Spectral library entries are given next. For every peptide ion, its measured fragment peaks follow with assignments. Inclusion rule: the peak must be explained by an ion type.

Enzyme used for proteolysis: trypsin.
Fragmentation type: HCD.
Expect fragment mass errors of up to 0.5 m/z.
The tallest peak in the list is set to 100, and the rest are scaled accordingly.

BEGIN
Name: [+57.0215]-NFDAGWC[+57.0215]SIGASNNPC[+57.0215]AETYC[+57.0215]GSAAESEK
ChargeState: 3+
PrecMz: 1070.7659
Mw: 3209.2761
144.01[36] a1
147.19[20] y1
159.05[26] W immonium
172.07[29] b1
291.23[58] a2
319.12[34] b2
363.24[58] y3
417.14[26] b3-NH3
434.15[53] b3
488.19[24] b4-NH3
492.21[27] y4
505.20[40] b4
562.27[60] b5
563.26[64] y5
634.30[20] y6
721.41[43] y7
748.33[32] b6
778.48[73] y8
779.41[32] y8 iso1
830.42[18] y15²⁺
908.52[21] b7
938.48[100] y9
939.45[35] y9 iso1
1101.54[53] y10
1102.55[27] y10 iso1
1202.61[83] y11
1203.60[41] y11 iso1
1331.66[37] y12
1332.70[19] y12 iso1
1402.70[30] y13
1403.66[21] y13 iso1
1659.83[45] y15
1660.77[23] y15 iso1
END
Confidence: highly likely